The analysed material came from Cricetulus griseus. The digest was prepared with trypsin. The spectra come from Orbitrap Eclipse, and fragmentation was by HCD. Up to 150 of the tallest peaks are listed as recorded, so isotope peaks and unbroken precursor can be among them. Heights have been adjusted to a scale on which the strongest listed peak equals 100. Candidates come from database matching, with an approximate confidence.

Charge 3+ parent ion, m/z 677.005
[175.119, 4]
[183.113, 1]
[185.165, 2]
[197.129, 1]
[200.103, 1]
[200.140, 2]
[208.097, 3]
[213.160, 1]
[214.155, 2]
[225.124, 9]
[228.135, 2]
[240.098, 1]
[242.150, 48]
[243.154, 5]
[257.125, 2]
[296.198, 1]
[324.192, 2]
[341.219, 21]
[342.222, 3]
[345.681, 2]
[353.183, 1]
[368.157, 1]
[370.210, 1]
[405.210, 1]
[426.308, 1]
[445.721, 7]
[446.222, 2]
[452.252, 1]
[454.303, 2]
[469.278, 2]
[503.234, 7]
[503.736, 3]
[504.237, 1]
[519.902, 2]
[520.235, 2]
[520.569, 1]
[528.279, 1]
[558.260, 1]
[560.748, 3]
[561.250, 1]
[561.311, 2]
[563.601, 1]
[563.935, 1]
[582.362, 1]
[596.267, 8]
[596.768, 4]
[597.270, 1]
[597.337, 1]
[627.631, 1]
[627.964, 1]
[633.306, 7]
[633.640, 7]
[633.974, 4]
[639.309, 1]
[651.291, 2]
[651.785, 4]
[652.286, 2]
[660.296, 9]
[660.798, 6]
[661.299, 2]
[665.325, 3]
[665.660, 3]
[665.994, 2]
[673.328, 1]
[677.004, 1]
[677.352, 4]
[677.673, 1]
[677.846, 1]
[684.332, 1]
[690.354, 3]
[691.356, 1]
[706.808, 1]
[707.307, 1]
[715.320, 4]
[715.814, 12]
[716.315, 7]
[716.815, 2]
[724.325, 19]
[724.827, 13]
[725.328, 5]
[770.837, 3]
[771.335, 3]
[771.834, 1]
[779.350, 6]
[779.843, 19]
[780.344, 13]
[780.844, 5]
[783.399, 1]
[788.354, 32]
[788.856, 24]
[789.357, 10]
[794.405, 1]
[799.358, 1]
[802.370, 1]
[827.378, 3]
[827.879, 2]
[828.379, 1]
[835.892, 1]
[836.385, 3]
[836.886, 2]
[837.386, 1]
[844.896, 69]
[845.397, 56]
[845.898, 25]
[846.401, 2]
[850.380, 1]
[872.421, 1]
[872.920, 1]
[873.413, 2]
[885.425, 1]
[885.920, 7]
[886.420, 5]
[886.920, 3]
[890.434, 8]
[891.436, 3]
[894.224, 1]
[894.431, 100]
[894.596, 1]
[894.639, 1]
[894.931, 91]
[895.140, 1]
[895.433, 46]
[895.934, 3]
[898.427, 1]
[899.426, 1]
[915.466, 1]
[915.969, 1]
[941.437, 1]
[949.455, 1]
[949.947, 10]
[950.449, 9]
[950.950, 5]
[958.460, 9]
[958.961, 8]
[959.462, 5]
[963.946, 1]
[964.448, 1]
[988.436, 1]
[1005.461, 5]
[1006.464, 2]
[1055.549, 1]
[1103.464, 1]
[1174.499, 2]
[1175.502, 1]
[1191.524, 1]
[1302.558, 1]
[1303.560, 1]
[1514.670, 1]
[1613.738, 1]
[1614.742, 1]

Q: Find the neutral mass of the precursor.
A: 2027.993 Da, where the mass equals 3 times (m/z − 1.00728).

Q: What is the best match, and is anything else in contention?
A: IQVLQQQADDAEERTER
Confidence in the match: 99%
Other candidates: n/a

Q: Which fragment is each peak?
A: 894.43 y15 2+; 894.93 y15 2+ isotope; 844.90 y14 2+; 845.40 y14 2+ isotope; 242.15 b2; 895.43 y15 2+ 2nd isotope; 788.35 y13 2+; 845.90 y14 2+ 2nd isotope; 788.86 y13 2+ isotope; 341.22 b3; 779.84 y13-NH3 2+; 724.33 y12 2+; 724.83 y12 2+ isotope; 780.34 y13-NH3 2+ isotope; 715.81 y12-NH3 2+; 789.36 y13 2+ 2nd isotope; 949.95 y16-NH3 2+; 660.30 y11 2+; 225.12 b2-NH3; 958.46 y16 2+; 950.45 y16-NH3 2+ isotope; 958.96 y16 2+ isotope; 890.43 y7; 596.27 y10 2+; 503.23 y8 2+; 716.32 y12-NH3 2+ isotope; 445.72 y7 2+; 885.92 y15-NH3 2+; 660.80 y11 2+ isotope; 779.35 y13-H2O 2+; 886.42 y15-NH3 2+ isotope; 959.46 y16 2+ 2nd isotope; 1005.46 y8; 243.15 b2 isotope; 725.33 y12 2+ 2nd isotope; 950.95 y16-NH3 2+ 2nd isotope; 780.84 y13-NH3 2+ 2nd isotope; 175.12 y1; 715.32 y12-H2O 2+; 596.77 y10 2+ isotope; 651.79 y11-NH3 2+; 342.22 b3 isotope; 891.44 y7 isotope; 895.93 y15 2+ 3rd isotope; 503.74 y8 2+ isotope; 836.39 y14-NH3 2+; 886.92 y15-NH3 2+ 2nd isotope; 560.75 y9 2+; 690.35 y5; 1006.46 y8 isotope; 214.16 a2; 200.14 int(QV-CO); 446.22 y7 2+ isotope; 454.30 b4; 652.29 y11-NH3 2+ isotope; 716.82 y12-NH3 2+ 2nd isotope; 228.14 int(QV); 836.89 y14-NH3 2+ isotope; 651.29 y11-H2O 2+; 661.30 y11 2+ 2nd isotope; 185.17 int(VL-CO); 561.31 y4; 257.13 int(QQ); 873.41 y7-NH3; 345.68 y5 2+; 846.40 y14 2+ 3rd isotope; 1174.50 y10-NH3; 324.19 b3-NH3; 469.28 int(QVLQ); 885.43 y15-H2O 2+; 370.21 int(LQQ); 405.21 y3; 1103.46 y9-NH3; 988.44 y8-NH3; 213.16 int(VL); 837.39 y14-NH3 2+ 2nd isotope; 561.25 y9 2+ isotope; 835.89 y14-H2O 2+; 677.00 precursor 3+; 597.27 y10 2+ 2nd isotope; 1302.56 y11-NH3; 949.46 y16-H2O 2+; 563.60 y14 3+; 426.31 a4; 673.33 y5-NH3; 1175.50 y10-NH3 isotope; 872.42 y7-H2O; 802.37 y6-NH3; 691.36 y5 isotope; 582.36 b5; 504.24 y8 2+ 2nd isotope; 563.94 y14 3+ isotope; 1191.52 y10; 200.10 int(QA); 1303.56 y11-NH3 isotope; 639.31 y16 3+